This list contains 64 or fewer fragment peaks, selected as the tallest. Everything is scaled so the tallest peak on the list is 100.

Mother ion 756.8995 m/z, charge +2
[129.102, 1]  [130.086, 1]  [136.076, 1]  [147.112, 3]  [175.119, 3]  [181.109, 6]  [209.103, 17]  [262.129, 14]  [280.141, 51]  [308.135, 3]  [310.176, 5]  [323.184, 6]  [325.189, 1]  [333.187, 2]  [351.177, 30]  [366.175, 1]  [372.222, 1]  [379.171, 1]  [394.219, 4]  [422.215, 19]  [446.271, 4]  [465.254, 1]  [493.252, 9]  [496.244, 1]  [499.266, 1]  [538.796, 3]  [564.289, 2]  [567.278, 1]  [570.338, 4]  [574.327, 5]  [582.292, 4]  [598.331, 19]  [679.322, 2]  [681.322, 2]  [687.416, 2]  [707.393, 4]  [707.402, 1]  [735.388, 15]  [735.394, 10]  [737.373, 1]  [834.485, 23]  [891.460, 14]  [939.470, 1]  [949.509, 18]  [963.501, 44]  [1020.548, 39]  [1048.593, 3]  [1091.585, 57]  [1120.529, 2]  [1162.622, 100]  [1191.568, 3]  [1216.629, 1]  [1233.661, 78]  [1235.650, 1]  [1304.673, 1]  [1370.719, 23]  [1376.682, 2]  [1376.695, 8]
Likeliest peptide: AAHAAAADFLQLASR - 0.99
Precursor mass error: -0.0 ppm | Backbone bonds with an ion: 12 of 14 | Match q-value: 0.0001 | From protein: Uncharacterized protein LOC113506598 (LOC113506598, A0A7E5WYH3) | Position in protein: 376-390 | Neutral mass: 1511.784 Da
Annotated peaks: 175.119 = y1, 181.109 = int. AH-CO, 209.103 = int. AH, 262.129 = b3-H2O, 280.141 = b3, 323.184 = a4, 333.187 = y3, 351.177 = b4, 394.219 = a5, 422.215 = b5, 446.271 = y4, 465.254 = a6, 493.252 = b6, 564.289 = b7, 574.327 = y5, 582.292 = b12-NH3++, 679.322 = b8, 687.416 = y6, 834.485 = y7, 939.470 = b10, 949.509 = y8, 1020.548 = y9, 1091.585 = y10, 1162.622 = y11, 1216.629 = y12-NH3, 1233.661 = y12, 1370.719 = y13

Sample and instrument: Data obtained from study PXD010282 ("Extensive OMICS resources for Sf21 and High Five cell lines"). Species in the dataset: Spodoptera frugiperda and Trichoplusia ni. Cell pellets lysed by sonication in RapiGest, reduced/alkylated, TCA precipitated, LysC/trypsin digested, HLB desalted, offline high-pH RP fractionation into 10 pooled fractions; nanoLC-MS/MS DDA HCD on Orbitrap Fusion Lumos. Digest: trypsin. Charge deconvolution was applied to those fragments whose charge was readable.